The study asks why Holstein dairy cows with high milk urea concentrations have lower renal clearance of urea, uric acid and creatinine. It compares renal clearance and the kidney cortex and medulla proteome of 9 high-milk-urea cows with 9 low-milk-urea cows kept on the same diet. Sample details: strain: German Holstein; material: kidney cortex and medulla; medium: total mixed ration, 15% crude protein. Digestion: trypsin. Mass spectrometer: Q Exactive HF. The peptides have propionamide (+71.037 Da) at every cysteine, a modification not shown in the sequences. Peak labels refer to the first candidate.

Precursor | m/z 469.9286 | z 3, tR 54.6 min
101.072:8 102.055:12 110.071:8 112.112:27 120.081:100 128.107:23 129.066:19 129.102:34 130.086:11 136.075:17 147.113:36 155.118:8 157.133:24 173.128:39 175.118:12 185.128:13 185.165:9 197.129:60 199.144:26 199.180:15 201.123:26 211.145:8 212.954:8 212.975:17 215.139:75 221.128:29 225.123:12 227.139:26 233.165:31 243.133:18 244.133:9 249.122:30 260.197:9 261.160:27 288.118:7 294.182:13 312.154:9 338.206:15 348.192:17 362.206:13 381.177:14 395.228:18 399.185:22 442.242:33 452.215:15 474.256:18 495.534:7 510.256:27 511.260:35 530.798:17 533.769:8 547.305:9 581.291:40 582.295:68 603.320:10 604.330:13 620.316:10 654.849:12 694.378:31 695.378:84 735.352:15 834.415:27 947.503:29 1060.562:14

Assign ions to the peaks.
[(102.055, "E immonium"), (120.081, "F immonium"), (129.102, "y1-H2O"), (130.086, "y1-NH3"), (147.113, "y1"), (173.128, "a2"), (201.123, "b2"), (244.133, "y2-H2O"), (348.192, "b3"), (362.206, "int. TFL"), (474.256, "y8^2"), (530.798, "y9^2"), (604.330, "y10^2"), (620.316, "y5"), (654.849, "y11^2"), (735.352, "y6"), (834.415, "y7"), (947.503, "y8")]

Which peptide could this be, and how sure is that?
{"VTFLLVDKETDK": "near certain"}

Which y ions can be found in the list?
y1, y5, y6, y7, y8, y9, y10 and y11.